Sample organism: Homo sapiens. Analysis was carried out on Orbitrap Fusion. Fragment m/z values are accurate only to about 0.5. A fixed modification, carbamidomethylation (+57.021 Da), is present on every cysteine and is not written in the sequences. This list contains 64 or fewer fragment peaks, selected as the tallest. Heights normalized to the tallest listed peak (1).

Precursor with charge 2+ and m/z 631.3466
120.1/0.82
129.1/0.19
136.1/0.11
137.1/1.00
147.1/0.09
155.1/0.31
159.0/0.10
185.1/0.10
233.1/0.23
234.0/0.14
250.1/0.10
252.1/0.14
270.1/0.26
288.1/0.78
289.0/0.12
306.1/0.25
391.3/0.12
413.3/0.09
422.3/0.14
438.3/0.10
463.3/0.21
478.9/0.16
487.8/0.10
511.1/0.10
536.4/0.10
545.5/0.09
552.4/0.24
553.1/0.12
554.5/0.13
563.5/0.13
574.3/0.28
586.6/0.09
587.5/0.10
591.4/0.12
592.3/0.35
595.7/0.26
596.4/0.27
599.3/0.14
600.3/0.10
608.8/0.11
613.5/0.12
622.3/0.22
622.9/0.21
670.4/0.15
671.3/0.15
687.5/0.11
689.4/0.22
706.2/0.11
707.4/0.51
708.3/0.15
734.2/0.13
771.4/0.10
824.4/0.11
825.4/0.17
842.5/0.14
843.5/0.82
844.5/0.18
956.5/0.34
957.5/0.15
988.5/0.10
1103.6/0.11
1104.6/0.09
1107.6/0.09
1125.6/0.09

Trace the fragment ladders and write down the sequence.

The precursor at m/z 631.3466 with charge 2+ has a neutral mass of 1260.679 Da.

y ions read from the C-terminal end; the starting point is water plus a proton (19.018):
y(n) 155.1: +136.1 = a gap (residues unknown)
y(n) 270.1: +115.0 = D
y(n) 463.3: +193.2 = a gap (residues unknown)
y(n) 592.3: +129.0 = E
y(n) 707.4: +115.1 = D
y(n) 843.5: +136.1 = a gap (residues unknown)
y(n) 956.5: +113.0 = L/I
y(n) 1103.6: +147.1 = F
Mass difference, last y ion to MH+: 158.1 = maybe A + S, or G + T; order not shown

Here is the b series, read from the N-terminus and starting from a proton (1.007):
b2 159.0: +158.0 = maybe A + S, or G + T; order not shown
b3 306.1: +147.1 = F
b(n) 670.4: +364.3 = a gap (residues unknown)
b(n) 1107.6: +437.2 = a gap (residues unknown)
The last b ion falls 136.1 short of MH+ minus water, which corresponds to a gap (residues unknown)

From these steps alone: {158.0}FL{136.1}DE{193.2}D{136.1}. I and L are not distinguished.

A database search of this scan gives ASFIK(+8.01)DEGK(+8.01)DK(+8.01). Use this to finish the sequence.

- AS: calculated 158.069, observed 158.0
- K(+8.01): calculated 136.109, observed 136.1
- GK(+8.01): calculated 193.131, observed 193.2
- K(+8.01): calculated 136.109, observed 136.1
Its calculated mass is 1260.678 Da, and the precursor gives 1260.679.

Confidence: 0.99
Interpreted peaks: 120.1 -> imm F, 137.1 -> y1-H2O, 155.1 -> y1, 159.0 -> b2, 252.1 -> y2-H2O, 270.1 -> y2, 288.1 -> b3-H2O, 306.1 -> b3, 391.3 -> a4 or b7-H2O²⁺, 422.3 -> y7²⁺, 463.3 -> y4, 478.9 -> y8²⁺, 552.4 -> y9²⁺, 574.3 -> y5-H2O, 592.3 -> y5, 622.3 -> precursor-H2O²⁺, 670.4 -> b6, 689.4 -> y6-H2O, 707.4 -> y6, 708.3 -> y6 isotope, 771.4 -> a7, 825.4 -> y7-H2O, 843.5 -> y7, 844.5 -> y7 isotope, 956.5 -> y8, 957.5 -> y8 isotope, 1103.6 -> y9, 1104.6 -> y9 isotope, 1107.6 -> b10